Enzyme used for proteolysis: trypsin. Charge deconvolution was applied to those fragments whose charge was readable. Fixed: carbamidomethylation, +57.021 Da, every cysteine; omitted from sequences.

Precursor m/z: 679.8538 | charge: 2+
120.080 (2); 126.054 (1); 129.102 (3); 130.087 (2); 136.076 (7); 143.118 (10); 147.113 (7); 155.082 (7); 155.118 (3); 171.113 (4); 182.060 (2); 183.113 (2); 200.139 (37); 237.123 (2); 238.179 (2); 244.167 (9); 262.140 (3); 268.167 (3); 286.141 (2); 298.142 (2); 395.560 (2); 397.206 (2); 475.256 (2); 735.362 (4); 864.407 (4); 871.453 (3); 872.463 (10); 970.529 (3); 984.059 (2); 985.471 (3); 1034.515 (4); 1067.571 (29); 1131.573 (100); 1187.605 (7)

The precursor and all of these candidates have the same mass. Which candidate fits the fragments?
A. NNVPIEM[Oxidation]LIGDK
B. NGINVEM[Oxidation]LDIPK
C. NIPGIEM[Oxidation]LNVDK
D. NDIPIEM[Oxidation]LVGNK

Answer: C (NIPGIEM[Oxidation]LNVDK). How many b and y ions does each candidate match? 2 for A, 2 for B, 7 for C and 1 for D.

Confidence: secure, 99%
Ions assigned: {"1131.573": "y_10", "200.139": "a_2", "1067.571": "y_10-CH4SO", "143.118": "internal GI-CO", "155.082": "internal PG", "147.113": "y_1", "864.407": "y_7", "735.362": "y_6", "1034.515": "y_9", "171.113": "internal GI", "262.140": "y_2", "129.102": "y_1-H2O", "268.167": "internal IPG", "475.256": "y_4", "130.087": "y_1-NH3", "397.206": "internal PGIE"}